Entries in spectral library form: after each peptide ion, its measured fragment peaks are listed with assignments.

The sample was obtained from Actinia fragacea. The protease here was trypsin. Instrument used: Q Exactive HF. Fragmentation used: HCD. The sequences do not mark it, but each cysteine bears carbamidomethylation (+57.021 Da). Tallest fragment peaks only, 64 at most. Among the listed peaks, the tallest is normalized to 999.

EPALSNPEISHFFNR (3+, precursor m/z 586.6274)
102.056(120) = a_1,
110.072(124) = Imm-H,
120.081(617) = Imm-F,
129.103(117),
136.076(375),
141.102(71) = int PA-CO,
147.113(63),
157.134(441) = int AL-CO,
169.097(76) = int PA,
173.129(74) = int LS-CO,
175.119(132) = y_1,
181.097(279),
185.129(222) = int AL,
199.108(207) = a_2,
201.124(142) = int LS,
202.083(149) = int SN,
209.093(322) = b_2-H2O,
212.103(103) = int NP,
213.088(173),
215.139(80),
217.134(110),
227.103(445) = b_2,
229.119(84),
245.129(66),
249.124(238),
252.135(284),
272.160(80) = int ALS,
277.119(154),
283.145(84),
311.140(63),
312.156(80),
340.187(124) = int PEI,
341.146(72) = int NPE,
360.682(109) = y_5++,
365.219(301),
375.171(65),
393.215(75) = b_4-H2O,
404.199(75) = y_6++,
428.178(69) = int SNPE,
436.231(193) = y_3,
460.741(127) = y_7++,
555.778(114),
565.282(64),
573.788(999) = y_9++,
583.299(250) = y_4,
622.297(68) = y_10-NH3++,
630.810(139) = y_10++,
636.297(70),
643.305(139),
665.813(74) = y_11-NH3++,
674.325(215) = y_11++,
720.358(230) = y_5,
756.389(74),
788.450(81),
794.369(148),
807.389(636) = y_6,
844.401(63),
885.504(187),
896.363(64),
920.473(385) = y_7,
976.376(66),
977.377(84),
1049.516(128) = y_8,
1146.568(335) = y_9
Confidence: 98%

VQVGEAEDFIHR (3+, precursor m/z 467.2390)
102.056(522) = Imm-E,
104.053(189),
110.072(207) = Imm-H,
112.113(165),
117.103(639),
120.081(833) = Imm-F,
129.103(672) = int VG-CO,
130.087(150),
132.066(190),
136.076(239),
141.066(166),
143.118(139),
147.113(249),
157.097(288) = int VG,
159.077(265) = int GE-CO,
173.092(126) = int EA-CO,
175.119(712) = y_1,
183.113(338),
183.150(499),
187.072(677) = int GE,
194.082(172),
197.129(212),
199.181(108),
200.140(317) = a_2,
201.087(223) = int EA,
201.124(299),
203.121(113),
211.108(480) = b_2-NH3,
211.144(246),
215.139(286),
225.124(119),
228.135(999) = b_2,
229.119(132),
242.150(185),
244.166(244),
245.150(212),
249.160(114),
258.109(285) = int GEA,
286.140(186) = int VGE,
312.178(612) = y_2,
316.114(101) = int AED,
399.698(109) = y_6-H2O++,
425.263(422) = y_3,
433.204(153),
444.222(252) = y_7++,
447.220(164),
458.298(117),
499.738(117) = y_8-H2O++,
537.255(239) = y_9++,
572.330(624) = y_4,
580.271(211),
610.283(148),
641.813(114) = y_11-H2O++,
671.347(316),
687.357(786) = y_5,
692.395(111),
693.351(204),
723.366(186),
727.374(110),
816.400(519) = y_6,
858.416(112),
887.436(675) = y_7,
1016.478(135) = y_8,
1073.501(571) = y_9
Confidence: 99%